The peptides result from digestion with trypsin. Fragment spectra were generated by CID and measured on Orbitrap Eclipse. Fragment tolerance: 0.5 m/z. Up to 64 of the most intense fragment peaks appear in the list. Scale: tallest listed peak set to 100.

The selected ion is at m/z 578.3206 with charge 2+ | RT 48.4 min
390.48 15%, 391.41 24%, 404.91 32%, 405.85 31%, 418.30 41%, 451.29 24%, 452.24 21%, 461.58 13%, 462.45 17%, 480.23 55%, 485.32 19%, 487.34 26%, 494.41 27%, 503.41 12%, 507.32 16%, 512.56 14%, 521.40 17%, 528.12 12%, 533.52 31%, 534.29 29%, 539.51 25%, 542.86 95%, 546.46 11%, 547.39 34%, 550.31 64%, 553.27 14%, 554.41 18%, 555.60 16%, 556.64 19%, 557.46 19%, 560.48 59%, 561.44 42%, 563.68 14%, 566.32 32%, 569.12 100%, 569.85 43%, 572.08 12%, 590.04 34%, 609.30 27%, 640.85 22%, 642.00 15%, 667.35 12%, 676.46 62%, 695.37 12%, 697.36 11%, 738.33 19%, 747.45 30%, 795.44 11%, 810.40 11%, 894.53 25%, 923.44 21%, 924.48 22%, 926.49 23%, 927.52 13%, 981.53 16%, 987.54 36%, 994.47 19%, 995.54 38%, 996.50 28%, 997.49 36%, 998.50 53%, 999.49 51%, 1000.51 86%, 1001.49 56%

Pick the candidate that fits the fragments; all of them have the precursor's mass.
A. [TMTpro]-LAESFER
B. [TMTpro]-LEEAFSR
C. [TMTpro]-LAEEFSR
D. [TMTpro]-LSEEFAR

Select B ([TMTpro]-LEEAFSR).

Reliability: 99%
Assignments:
  480.23 y(4)
  609.30 y(5) +E
  738.33 y(6) +E
  418.30 b(1) +[TMTpro]-L
  547.39 b(2) +E
  676.46 b(3) +E
  747.45 b(4) +A
  894.53 b(5) +F
  981.53 b(6) +S
  569.12 prec-18^2